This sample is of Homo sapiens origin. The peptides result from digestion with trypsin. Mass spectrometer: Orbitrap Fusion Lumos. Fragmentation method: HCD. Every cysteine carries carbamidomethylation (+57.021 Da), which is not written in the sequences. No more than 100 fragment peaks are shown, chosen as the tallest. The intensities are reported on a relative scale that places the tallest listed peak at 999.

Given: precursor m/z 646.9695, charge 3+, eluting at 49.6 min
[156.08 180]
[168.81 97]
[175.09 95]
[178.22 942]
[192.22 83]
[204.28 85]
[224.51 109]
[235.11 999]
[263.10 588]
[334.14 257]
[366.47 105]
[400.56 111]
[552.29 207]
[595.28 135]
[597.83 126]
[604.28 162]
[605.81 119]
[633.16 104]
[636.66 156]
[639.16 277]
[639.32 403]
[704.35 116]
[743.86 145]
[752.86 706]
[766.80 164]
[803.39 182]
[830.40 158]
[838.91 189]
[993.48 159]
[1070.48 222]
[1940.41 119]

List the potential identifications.
DFATPSLHTSDQSPGK[+114.0429]H
How sure: very strong, 99%
Runners-up: none close

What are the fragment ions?
156.08: y1 | 552.29: y4 | 639.32: y5 | 1070.48: y9 | 604.28: y10²⁺ | 704.35: y12²⁺ | 752.86: y13²⁺ | 803.39: y14²⁺ | 838.91: y15²⁺ | 263.10: b2 | 334.14: b3 | 743.86: y13-H2O²⁺ | 830.40: y15-NH3²⁺ | 235.11: a2

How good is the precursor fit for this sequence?
The computed m/z is 646.9695; the error is therefore 0.0 ppm.

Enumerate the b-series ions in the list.
b2 and b3.